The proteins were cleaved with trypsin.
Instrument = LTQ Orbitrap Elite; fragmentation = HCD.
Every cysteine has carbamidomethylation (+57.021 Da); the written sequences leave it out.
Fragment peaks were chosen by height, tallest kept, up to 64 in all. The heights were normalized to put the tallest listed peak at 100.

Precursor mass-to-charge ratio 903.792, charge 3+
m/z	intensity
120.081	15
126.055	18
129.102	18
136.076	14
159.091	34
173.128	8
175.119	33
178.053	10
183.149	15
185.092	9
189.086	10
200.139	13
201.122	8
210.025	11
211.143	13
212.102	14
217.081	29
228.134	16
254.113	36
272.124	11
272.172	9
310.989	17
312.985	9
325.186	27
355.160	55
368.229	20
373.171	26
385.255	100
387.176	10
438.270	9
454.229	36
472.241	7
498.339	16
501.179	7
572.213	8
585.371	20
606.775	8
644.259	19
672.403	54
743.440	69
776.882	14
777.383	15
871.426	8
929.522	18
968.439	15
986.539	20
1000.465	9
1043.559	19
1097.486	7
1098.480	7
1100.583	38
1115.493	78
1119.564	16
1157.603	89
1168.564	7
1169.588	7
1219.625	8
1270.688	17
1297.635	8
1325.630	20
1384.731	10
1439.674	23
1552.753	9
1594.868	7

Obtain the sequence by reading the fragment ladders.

The 3+ precursor ion, m/z 903.792, has neutral mass 2708.354 Da.

Starting from water plus a proton (19.018), the y series reads from the C-terminus:
y1 175.119: +156.101 = R
y3 385.255: +210.136 = maybe L/I + P; order not shown
y4 498.339: +113.084 = L/I
y5 585.371: +87.032 = S
y6 672.403: +87.032 = S
y7 743.440: +71.037 = A
y8 929.522: +186.082 = W
y9 986.539: +57.017 = G
y10 1043.559: +57.020 = G
y11 1100.583: +57.024 = G
y12 1157.603: +57.020 = G
y13 1270.688: +113.085 = L/I
y14 1384.731: +114.043 = N
y16 1594.868: +210.137 = maybe L/I + P; order not shown
From the end of the y ladder to the whole peptide (MH+): 1114.49 = a gap, not read here

The b ladder begins at 1.007 (a proton) and is read from the N-terminus:
b2 272.124: +271.117 = maybe D + R; order not shown
b3 373.171: +101.047 = T
b4 472.241: +99.070 = V
b(n) 871.426: +399.185 = a gap, not read here
b(n) 1000.465: +129.039 = E
b(n) 1115.493: +115.028 = D
b(n) 1325.630: +210.137 = maybe L/I + P; order not shown
b(n) 1439.674: +114.044 = N
b(n) 1552.753: +113.079 = L/I

The steps fix (271.117 Da)TV(399.185 Da)ED(210.137 Da)NLGGGGWASSL(210.136 Da)R, where a mass stands for residues that they leave open. Leu and Ile weigh the same, so both are written L.

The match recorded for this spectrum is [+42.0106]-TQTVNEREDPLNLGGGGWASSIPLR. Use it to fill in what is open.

- [+42.0106]-TQ: calculated 271.117, observed 271.117
- NER: calculated 399.187, observed 399.185
- PL: calculated 210.137, observed 210.137
- PL: calculated 210.137, observed 210.136
The peptide's calculated mass is 2708.352 Da.

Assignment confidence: 99%
Fragment annotation: 175.119 [y1] | 385.255 [y3] | 498.339 [y4] | 585.371 [y5] | 672.403 [y6] | 743.440 [y7] | 929.522 [y8] | 986.539 [y9] | 1043.559 [y10] | 1100.583 [y11] | 1157.603 [y12] | 1270.688 [y13] | 1384.731 [y14] | 1594.868 [y16] | 1119.564 [y21(2+)] | 1219.625 [y23(2+)] | 272.124 [b2] | 373.171 [b3] | 472.241 [b4] | 871.426 [b7] | 1000.465 [b8] | 1115.493 [b9] | 606.775 [b10(2+)] | 1325.630 [b11] | 1439.674 [b12] | 1552.753 [b13] | 776.882 [b13(2+)] | 368.229 [y3-17] | 254.113 [b2-18] | 355.160 [b3-18] | 454.229 [b4-18] | 1097.486 [b9-18] | 1297.635 [a11] | 173.128 [internal TV-28] | 183.149 [internal PL-28] | 200.139 [internal LN-28] | 201.122 [internal TV] | 211.143 [internal PL] | 228.134 [internal LN] | 325.186 [internal PLN] | 438.270 [internal PLNL] | 159.091 [immonium W] | 777.383 [b13(2+)+i] | 1098.480 [b9-18+i]